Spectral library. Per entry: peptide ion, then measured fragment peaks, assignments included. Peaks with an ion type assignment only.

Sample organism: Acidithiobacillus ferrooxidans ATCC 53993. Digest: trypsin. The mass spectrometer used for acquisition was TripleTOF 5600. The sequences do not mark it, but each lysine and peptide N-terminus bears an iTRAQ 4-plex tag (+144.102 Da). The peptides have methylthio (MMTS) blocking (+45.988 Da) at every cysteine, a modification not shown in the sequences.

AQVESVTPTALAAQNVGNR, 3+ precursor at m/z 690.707
[
mass=181.097, height=15 "TP-18 internal"
mass=199.106, height=10 "TP internal"
mass=252.135, height=12 "PTA-18 internal"
mass=270.146, height=14 "PTA internal"
mass=329.160, height=9 "y3-17"
mass=344.207, height=45 "b2"
mass=346.182, height=17 "y3"
mass=415.284, height=9 "a3"
mass=443.277, height=44 "b3"
mass=445.251, height=16 "y4"
mass=542.269, height=10 "y5-17"
mass=559.290, height=27 "y5"
mass=572.318, height=58 "b4"
mass=641.333, height=60 "b5-18"
mass=659.344, height=69 "b5"
mass=687.359, height=26 "y6"
mass=740.399, height=66 "b6-18"
mass=758.400, height=100 "y7"
mass=812.399, height=10 "y8-17"
mass=829.428, height=82 "y8"
mass=841.450, height=40 "b7-18"
mass=859.464, height=62 "b7"
mass=942.496, height=36 "y9"
mass=1013.546, height=32 "y10"
mass=1110.579, height=9 "b10-18"
mass=1211.666, height=33 "y12"
]
Estimated confidence: near certain, 99%

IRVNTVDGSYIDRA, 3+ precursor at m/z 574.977
[
mass=136.077, height=36 "immonium Y"
mass=145.110, height=27 "whole tag"
mass=229.127, height=22 "y2-17"
mass=246.158, height=46 "y2"
mass=258.198, height=16 "b1"
mass=361.181, height=19 "y3"
mass=397.270, height=45 "b2-17"
mass=414.291, height=23 "b2"
mass=474.265, height=54 "y4"
mass=496.337, height=34 "b3-17"
mass=610.380, height=36 "b4-17"
mass=627.407, height=17 "b4"
mass=637.332, height=27 "y5"
mass=700.460, height=76 "a5"
mass=710.447, height=68 "b5-18"
mass=711.431, height=18 "b5-17"
mass=724.363, height=23 "y6"
mass=728.450, height=43 "b5"
mass=781.388, height=84 "y7"
mass=878.399, height=19 "y8-18"
mass=896.412, height=100 "y8"
mass=942.548, height=31 "b7"
mass=999.571, height=29 "b8"
]
Estimated confidence: near certain, 99%

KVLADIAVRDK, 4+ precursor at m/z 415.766
[
mass=145.111, height=34 "whole tag"
mass=209.158, height=24 "b1^2+"
mass=291.216, height=100 "y1"
mass=300.158, height=47 "LAD internal"
mass=315.238, height=22 "b3^2+"
mass=389.311, height=57 "a1"
mass=406.235, height=35 "y2"
mass=488.376, height=29 "a2"
mass=516.377, height=27 "b2"
mass=545.321, height=25 "y3-17"
mass=644.388, height=21 "y4-17"
mass=700.508, height=12 "b4"
mass=715.425, height=31 "y5-17"
mass=732.454, height=18 "y5"
mass=815.524, height=42 "b5"
mass=845.534, height=58 "y6"
mass=960.549, height=12 "y7"
mass=1031.606, height=21 "y8"
]
Estimated confidence: near certain, 99%

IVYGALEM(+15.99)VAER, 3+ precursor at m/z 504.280
[
mass=102.056, height=28 "immonium E"
mass=136.076, height=38 "immonium Y"
mass=145.111, height=76 "whole tag"
mass=175.121, height=43 "y1"
mass=230.197, height=34 "a1"
mass=258.191, height=66 "b1"
mass=357.257, height=40 "b2"
mass=375.205, height=40 "y3"
mass=474.265, height=56 "y4"
mass=492.322, height=36 "a3"
mass=577.347, height=100 "b4"
mass=648.381, height=73 "b5"
mass=686.347, height=52 "y6-64"
]
Estimated confidence: near certain, 98%

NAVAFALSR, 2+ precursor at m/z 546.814
[
mass=145.110, height=100 "whole tag"
mass=175.122, height=70 "y1"
mass=259.155, height=60 "b1"
mass=330.190, height=64 "b2"
mass=358.206, height=38 "y3-17"
mass=429.252, height=80 "b3"
mass=500.290, height=70 "b4"
mass=593.338, height=53 "y5"
mass=664.380, height=91 "y6"
mass=718.411, height=37 "b6"
mass=834.476, height=86 "y8"
]
Estimated confidence: near certain, 99%